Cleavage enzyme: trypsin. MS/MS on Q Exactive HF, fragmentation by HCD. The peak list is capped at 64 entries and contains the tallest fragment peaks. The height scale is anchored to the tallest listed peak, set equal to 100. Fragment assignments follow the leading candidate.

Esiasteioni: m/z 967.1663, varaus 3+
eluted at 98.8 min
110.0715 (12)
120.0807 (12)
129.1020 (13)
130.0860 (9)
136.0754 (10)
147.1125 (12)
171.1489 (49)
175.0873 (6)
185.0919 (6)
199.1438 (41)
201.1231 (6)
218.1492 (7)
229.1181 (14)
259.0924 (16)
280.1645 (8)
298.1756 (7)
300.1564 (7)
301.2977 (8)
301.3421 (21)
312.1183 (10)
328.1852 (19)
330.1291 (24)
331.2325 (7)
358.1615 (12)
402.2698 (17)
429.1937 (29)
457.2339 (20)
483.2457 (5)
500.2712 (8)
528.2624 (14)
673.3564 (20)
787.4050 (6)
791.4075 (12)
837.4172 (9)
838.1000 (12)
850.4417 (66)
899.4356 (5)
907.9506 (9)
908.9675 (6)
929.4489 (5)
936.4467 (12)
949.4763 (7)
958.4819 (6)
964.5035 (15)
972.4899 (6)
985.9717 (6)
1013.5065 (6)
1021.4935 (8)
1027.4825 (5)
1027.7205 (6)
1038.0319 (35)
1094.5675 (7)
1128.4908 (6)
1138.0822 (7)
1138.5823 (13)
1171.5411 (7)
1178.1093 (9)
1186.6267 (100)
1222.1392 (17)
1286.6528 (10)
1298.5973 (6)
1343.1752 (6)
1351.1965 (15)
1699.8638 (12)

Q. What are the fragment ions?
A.
- 147.1125: y1
- 218.1492: y2
- 331.2325: y3
- 402.2698: y4
- 1699.8638: y16
- 850.4417: y16++
- 907.9506: y17++
- 964.5035: y18++
- 1038.0319: y19++
- 1094.5675: y20++
- 1138.0822: y21++
- 1186.6267: y22++
- 1222.1392: y23++
- 1286.6528: y24++
- 1351.1965: y25++
- 199.1438: b2
- 328.1852: b3
- 457.2339: b4
- 528.2624: b5
- 972.4899: b9
- 129.1020: y1-H2O
- 130.0860: y1-NH3
- 201.1231: y2-NH3
- 500.2712: y10-H2O++
- 899.4356: y17-NH3++
- 1178.1093: y22-NH3++
- 1027.4825: b19-NH3++
- 171.1489: a2
- 185.0919: int PS
- 229.1181: int VE
- 259.0924: int EE
- 280.1645: int PSI-H2O
- 298.1756: int PSI
- 312.1183: int EEA-H2O
- 330.1291: int EEA
- 358.1615: int VEE
- 429.1937: int VEEA
- 673.3564: int PSIFLD
- 120.0807: F immonium
- 1138.5823: y21++ isotope

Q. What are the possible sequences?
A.
1) VVEEAPSIFLDPETRQAMGEQAVALAK (confident)

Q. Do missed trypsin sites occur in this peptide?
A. 1, located after R15.

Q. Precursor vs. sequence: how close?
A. The calculated m/z comes out at 967.1672, for an error of -0.9 ppm.